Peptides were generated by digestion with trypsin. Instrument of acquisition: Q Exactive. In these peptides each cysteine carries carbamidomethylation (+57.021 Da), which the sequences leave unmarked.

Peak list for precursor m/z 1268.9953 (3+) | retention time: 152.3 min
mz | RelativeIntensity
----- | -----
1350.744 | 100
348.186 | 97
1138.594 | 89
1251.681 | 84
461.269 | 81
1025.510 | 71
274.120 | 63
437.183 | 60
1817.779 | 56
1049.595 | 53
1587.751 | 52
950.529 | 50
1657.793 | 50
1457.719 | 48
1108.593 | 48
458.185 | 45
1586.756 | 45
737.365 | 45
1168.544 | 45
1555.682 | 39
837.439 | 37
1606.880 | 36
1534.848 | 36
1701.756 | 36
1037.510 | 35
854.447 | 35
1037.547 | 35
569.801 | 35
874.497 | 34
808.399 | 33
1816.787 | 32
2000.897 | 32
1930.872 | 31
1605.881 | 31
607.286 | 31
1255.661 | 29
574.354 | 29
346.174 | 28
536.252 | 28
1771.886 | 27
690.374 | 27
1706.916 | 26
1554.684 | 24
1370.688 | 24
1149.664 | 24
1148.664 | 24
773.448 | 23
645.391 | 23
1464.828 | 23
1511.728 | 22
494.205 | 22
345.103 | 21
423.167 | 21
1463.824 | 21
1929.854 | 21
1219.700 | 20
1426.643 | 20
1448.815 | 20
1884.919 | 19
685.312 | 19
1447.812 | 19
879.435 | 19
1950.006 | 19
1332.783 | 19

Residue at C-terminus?
Lysine (K).

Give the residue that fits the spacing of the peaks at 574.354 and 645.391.
A difference of 71.037 is observed; it matches alanine (A), residue mass 71.037.

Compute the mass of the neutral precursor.
Neutral mass = 3 × (m/z − 1.00728) = 3803.964 Da.

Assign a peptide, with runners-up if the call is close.
  ILHSQQFGNILVLNDDINLAESDFAYTQAIIGSGK: 0.90

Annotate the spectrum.
348.19 y4, 461.27 y5, 574.35 y6, 645.39 y7, 773.45 y8, 874.50 y9, 1037.55 y10, 1108.59 y11, 1255.66 y12, 1370.69 y13, 1457.72 y14, 1586.76 y15, 1657.79 y16, 1884.92 y18, 854.45 b7, 1025.51 b9, 1138.59 b10, 569.80 b10^2, 1251.68 b11, 1350.74 b12, 1463.82 b13, 345.10 internal NDD, 458.19 internal LNDD, 1464.83 b13 M+1, 1587.75 y15 M+1

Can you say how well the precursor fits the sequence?
By calculation the m/z is 1268.9863, which means an error of +7.1 ppm.